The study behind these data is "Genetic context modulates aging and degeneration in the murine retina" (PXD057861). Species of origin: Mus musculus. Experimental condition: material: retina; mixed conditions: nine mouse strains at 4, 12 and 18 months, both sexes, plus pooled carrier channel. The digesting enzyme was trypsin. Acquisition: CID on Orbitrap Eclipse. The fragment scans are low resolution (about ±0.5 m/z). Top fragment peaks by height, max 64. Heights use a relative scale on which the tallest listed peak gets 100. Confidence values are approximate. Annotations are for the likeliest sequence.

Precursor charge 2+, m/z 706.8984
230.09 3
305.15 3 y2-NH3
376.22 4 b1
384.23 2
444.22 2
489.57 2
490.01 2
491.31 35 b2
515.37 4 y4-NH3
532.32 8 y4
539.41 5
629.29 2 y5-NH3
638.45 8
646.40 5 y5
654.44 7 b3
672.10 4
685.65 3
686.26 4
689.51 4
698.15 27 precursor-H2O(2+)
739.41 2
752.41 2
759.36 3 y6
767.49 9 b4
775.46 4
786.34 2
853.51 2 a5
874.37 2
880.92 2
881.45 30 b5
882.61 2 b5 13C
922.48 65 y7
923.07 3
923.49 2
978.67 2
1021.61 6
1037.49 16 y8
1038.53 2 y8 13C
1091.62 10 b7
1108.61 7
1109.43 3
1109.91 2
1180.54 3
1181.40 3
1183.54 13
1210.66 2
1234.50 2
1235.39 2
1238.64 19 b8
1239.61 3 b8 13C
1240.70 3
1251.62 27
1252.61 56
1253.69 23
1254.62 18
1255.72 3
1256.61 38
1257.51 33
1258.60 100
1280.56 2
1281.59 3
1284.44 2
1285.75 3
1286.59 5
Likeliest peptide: (tmtpro)-ADYLNPLFR
Assignment confidence: 0.99
Runners-up: nothing close
Modified residues: a TMTpro tag on the N-terminus
Precursor error: +2.7 ppm
Bond coverage: 7 of 8
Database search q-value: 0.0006
Species: Mus musculus
Observed mass: 1411.782 Da